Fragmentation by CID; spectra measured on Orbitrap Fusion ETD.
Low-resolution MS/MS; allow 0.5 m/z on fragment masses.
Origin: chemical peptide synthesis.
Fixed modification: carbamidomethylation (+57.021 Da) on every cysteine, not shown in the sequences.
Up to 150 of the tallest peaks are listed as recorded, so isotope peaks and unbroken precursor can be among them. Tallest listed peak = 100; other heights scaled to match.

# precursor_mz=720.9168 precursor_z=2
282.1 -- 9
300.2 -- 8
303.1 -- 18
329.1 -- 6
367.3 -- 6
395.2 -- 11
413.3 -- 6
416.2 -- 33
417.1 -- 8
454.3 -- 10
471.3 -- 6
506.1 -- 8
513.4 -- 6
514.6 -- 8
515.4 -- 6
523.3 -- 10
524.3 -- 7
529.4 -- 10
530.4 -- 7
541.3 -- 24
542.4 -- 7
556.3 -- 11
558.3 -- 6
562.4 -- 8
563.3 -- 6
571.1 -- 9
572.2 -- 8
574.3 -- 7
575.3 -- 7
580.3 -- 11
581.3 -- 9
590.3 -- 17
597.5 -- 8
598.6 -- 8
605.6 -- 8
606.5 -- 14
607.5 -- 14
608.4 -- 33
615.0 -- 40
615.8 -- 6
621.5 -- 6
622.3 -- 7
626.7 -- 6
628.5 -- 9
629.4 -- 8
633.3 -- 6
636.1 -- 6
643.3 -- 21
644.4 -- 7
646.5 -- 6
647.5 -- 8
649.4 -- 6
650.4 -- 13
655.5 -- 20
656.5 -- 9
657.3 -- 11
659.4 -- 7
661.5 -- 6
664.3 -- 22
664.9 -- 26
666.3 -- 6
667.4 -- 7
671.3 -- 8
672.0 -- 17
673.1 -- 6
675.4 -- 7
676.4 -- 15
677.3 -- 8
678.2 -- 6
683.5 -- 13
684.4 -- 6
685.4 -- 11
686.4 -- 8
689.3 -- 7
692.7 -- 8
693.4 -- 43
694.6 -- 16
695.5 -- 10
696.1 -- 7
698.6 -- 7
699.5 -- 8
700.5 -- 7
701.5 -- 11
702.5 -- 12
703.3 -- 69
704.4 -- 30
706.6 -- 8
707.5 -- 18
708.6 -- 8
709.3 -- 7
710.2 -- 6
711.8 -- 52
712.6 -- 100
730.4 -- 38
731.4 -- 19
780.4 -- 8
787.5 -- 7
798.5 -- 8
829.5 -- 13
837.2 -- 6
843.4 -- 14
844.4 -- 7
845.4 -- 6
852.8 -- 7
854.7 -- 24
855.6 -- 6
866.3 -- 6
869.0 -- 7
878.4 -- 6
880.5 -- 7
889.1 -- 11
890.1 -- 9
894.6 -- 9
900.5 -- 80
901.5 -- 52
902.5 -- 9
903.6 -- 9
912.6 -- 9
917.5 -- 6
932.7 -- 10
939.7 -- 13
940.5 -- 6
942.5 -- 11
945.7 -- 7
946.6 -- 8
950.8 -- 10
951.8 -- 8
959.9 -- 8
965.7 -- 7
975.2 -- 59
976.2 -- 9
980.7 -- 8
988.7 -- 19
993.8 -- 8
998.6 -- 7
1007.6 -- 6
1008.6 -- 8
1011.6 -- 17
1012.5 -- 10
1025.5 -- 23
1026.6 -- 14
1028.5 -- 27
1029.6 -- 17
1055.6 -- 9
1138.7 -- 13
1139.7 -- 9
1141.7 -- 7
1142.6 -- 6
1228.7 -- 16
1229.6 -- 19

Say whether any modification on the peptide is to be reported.
No.

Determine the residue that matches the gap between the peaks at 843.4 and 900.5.
Gap: 57.1 | Match: glycine (G) | Residue mass: 57.0

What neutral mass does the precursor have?
Mass (neutral) 1439.819 Da, computed as (m/z − 1.00728) × 2.

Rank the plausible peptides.
VLSLQGLSNILFH
Conf.: firm
Also possible: none found

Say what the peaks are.
  282.1 b3-H2O
  300.2 b3
  303.1 y2
  395.2 b4-H2O
  413.3 b4
  416.2 y3
  417.1 y3 M+1
  513.4 a5
  523.3 b5-H2O
  529.4 y4
  541.3 b5
  542.4 b5 M+1
  615.0 y11++
  643.3 y5
  644.4 y5 M+1
  671.3 y12++
  693.4 b7-H2O
  694.6 b7-H2O M+1
  711.8 precursor-H2O++
  730.4 y6
  731.4 y6 M+1
  780.4 b8-H2O
  798.5 b8
  843.4 y7
  844.4 y7 M+1
  894.6 b9-H2O
  900.5 y8
  901.5 y8 M+1
  912.6 b9
  1007.6 b10-H2O
  1008.6 b10-NH3
  1025.5 b10
  1026.6 b10 M+1
  1028.5 y9
  1029.6 y9 M+1
  1138.7 b11
  1139.7 b11 M+1
  1141.7 y10
  1142.6 y10 M+1
  1228.7 y11